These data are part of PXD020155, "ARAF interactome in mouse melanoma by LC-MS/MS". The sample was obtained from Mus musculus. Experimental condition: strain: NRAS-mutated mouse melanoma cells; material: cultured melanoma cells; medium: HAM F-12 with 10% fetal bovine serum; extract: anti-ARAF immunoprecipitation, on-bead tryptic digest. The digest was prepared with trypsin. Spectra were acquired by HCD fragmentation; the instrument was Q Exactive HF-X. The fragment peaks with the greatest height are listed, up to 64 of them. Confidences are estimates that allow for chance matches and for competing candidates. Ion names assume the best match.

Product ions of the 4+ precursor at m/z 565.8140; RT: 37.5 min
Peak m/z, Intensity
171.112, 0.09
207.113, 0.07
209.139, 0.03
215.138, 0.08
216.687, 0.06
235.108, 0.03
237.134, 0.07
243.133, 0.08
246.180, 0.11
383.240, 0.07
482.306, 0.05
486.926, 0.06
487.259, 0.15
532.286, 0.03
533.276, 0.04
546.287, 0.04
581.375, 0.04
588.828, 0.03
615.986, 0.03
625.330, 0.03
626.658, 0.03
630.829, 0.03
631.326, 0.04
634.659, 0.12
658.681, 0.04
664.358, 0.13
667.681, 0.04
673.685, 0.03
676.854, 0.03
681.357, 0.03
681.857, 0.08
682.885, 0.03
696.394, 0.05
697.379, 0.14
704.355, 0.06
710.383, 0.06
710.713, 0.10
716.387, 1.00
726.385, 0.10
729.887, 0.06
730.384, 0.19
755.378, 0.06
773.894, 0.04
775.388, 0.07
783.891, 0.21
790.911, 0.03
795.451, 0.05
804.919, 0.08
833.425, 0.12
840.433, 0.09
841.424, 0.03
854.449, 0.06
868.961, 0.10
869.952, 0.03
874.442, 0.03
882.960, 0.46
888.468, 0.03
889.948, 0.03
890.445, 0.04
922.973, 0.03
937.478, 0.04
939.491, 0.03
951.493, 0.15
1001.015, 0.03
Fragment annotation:
- y2, 246.18
- y3, 383.24
- y4, 482.31
- y5, 581.38
- y6, 696.39
- y16+++, 626.66
- y17+++, 664.36
- y18+++, 697.38
- y19+++, 716.39
- b2, 171.11
- b10++, 588.83
- b15++, 840.43
- b17++, 939.49
What it could be:
- IGVITNRERHPGSFDVVHVK (0.99)
Mods: none; Precursor mass error: +1.4 ppm; Cleavages seen: 10 of 19; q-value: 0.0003; Neutral mass: 2259.227 Da; Stretches of unproven order: T5-H10, P11-F14, V19-K20